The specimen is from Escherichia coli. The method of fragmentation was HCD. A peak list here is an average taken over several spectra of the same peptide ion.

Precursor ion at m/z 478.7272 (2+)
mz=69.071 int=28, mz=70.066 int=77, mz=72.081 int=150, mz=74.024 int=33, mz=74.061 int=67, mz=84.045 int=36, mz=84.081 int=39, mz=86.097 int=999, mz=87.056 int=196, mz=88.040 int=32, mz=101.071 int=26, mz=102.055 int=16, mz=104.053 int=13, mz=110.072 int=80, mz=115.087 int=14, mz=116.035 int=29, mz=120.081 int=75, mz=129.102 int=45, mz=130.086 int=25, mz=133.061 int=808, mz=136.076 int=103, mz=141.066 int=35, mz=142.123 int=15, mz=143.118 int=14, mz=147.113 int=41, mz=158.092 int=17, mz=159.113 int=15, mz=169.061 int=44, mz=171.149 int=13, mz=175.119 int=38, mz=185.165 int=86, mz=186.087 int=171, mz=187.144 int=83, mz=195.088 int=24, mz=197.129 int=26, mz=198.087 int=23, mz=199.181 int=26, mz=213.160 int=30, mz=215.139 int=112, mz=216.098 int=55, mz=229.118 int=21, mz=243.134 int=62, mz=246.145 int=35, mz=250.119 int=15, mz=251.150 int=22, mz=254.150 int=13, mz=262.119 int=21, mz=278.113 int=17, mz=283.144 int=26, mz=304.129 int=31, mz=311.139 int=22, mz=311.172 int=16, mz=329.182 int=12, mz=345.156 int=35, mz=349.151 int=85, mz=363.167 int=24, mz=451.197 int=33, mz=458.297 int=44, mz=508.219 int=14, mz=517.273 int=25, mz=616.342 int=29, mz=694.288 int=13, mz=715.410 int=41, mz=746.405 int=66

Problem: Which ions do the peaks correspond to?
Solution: 133.061 y1 +N | 246.145 y2 +L | 186.087 b2 +AN | 349.151 b3 +Y | 116.035 y1-NH3 | 229.118 y2-NH3 | 329.182 y3-H2O | 169.061 b2-NH3 | 694.288 b6-NH3 | 158.092 a2 | 187.144 int. TL-CO | 197.129 int. TL-H2O | 198.087 int. NT-H2O | 215.139 int. TL | 216.098 int. NT | 250.119 int. NY-CO | 262.119 int. FN | 278.113 int. NY | 283.144 int. YF-CO | 311.139 int. YF | 345.156 int. FNT-H2O | 363.167 int. FNT | 74.061 imm. T | 86.097 imm. L/I | 87.056 imm. N | 120.081 imm. F | 136.076 imm. Y

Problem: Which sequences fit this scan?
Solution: ANYFNTLN - 0.98

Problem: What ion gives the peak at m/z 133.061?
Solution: m/z 133.061 is y1: the last residue (N), charge 1+.

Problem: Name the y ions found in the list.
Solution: y1 and y2.

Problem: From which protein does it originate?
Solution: Ketol-acid reductoisomerase (NADP(+)) (ilvC, P05793), residues 2 to 9.